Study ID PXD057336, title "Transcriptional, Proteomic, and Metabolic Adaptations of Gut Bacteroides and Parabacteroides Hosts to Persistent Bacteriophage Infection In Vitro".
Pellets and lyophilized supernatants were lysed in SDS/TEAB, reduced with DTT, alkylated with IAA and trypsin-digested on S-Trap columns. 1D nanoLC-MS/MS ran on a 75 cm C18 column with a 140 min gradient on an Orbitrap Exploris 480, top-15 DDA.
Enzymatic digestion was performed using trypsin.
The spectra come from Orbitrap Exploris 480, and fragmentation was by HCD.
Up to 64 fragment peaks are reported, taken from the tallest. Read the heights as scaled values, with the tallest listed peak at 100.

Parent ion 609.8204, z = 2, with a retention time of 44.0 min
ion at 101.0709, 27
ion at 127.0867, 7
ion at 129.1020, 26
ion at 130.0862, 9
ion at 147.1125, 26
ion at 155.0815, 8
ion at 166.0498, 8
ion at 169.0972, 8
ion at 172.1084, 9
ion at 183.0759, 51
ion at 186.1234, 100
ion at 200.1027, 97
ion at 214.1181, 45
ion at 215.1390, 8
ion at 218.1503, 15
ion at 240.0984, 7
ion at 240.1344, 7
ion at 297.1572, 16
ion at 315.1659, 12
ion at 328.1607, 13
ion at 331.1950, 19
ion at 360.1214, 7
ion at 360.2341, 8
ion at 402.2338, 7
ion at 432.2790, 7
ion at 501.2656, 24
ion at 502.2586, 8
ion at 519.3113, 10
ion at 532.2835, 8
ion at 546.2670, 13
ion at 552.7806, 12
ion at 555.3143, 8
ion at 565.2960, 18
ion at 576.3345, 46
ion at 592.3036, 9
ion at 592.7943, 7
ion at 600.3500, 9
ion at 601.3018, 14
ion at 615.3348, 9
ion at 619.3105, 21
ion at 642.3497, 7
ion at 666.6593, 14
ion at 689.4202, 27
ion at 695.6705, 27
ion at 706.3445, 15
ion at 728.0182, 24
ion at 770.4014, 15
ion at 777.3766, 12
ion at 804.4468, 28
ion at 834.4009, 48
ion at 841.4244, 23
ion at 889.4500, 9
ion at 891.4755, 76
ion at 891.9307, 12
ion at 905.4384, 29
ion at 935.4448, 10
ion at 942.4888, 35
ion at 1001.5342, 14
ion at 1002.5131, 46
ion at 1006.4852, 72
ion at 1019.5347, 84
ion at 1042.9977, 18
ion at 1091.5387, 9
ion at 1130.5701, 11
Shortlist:
1. AQQSDLGSTLAK (confidence 99%)
Precursor mass error: +0.9 ppm | Backbone bonds with an ion: 9 of 11 | From protein: TonB-dependent receptor (DWX27_11325, A0AAQ0LNQ0) | Location: 807-818 | Species: Bacteroides intestinalis
Marked peaks:
ion at 101.0709, 27 immonium Q
ion at 127.0867, 7 ?
ion at 129.1020, 26 y1-H2O
ion at 130.0862, 9 y1-NH3
ion at 147.1125, 26 y1
ion at 155.0815, 8 ?
ion at 166.0498, 8 ?
ion at 169.0972, 8 ?
ion at 172.1084, 9 a2
ion at 183.0759, 51 b2-NH3
ion at 186.1234, 100 ?
ion at 200.1027, 97 b2
ion at 214.1181, 45 ?
ion at 215.1390, 8 internal TL
ion at 218.1503, 15 y2
ion at 240.0984, 7 ?
ion at 240.1344, 7 ?
ion at 297.1572, 16 ?
ion at 315.1659, 12 ?
ion at 328.1607, 13 b3
ion at 331.1950, 19 ?
ion at 360.1214, 7 ?
ion at 360.2341, 8 ?
ion at 402.2338, 7 ?
ion at 432.2790, 7 y4
ion at 501.2656, 24 y10-H2O²⁺
ion at 502.2586, 8 ?
ion at 519.3113, 10 y5
ion at 532.2835, 8 ?
ion at 546.2670, 13 ?
ion at 552.7806, 12 ?
ion at 555.3143, 8 ?
ion at 565.2960, 18 y11-H2O²⁺
ion at 576.3345, 46 y6
ion at 592.3036, 9 ?
ion at 592.7943, 7 ?
ion at 600.3500, 9 ?
ion at 601.3018, 14 prec-NH3²⁺
ion at 615.3348, 9 ?
ion at 619.3105, 21 ?
ion at 642.3497, 7 ?
ion at 666.6593, 14 ?
ion at 689.4202, 27 y7
ion at 695.6705, 27 ?
ion at 706.3445, 15 ?
ion at 728.0182, 24 ?
ion at 770.4014, 15 ?
ion at 777.3766, 12 ?
ion at 804.4468, 28 y8
ion at 834.4009, 48 ?
ion at 841.4244, 23 ?
ion at 889.4500, 9 ?
ion at 891.4755, 76 y9
ion at 891.9307, 12 ?
ion at 905.4384, 29 ?
ion at 935.4448, 10 ?
ion at 942.4888, 35 ?
ion at 1001.5342, 14 ?
ion at 1002.5131, 46 y10-NH3
ion at 1006.4852, 72 ?
ion at 1019.5347, 84 y10
ion at 1042.9977, 18 ?
ion at 1091.5387, 9 ?
ion at 1130.5701, 11 y11-NH3
Likely interfering peptide: NVTAGASPM[Oxidation]DIK (2+, m/z 610.30): b2 (214.1181), b3 (315.1659), y5 (619.3105), y6 (706.3445), y7 (777.3766), y8 (834.4009), y9 (905.4384), y10 (1006.4852)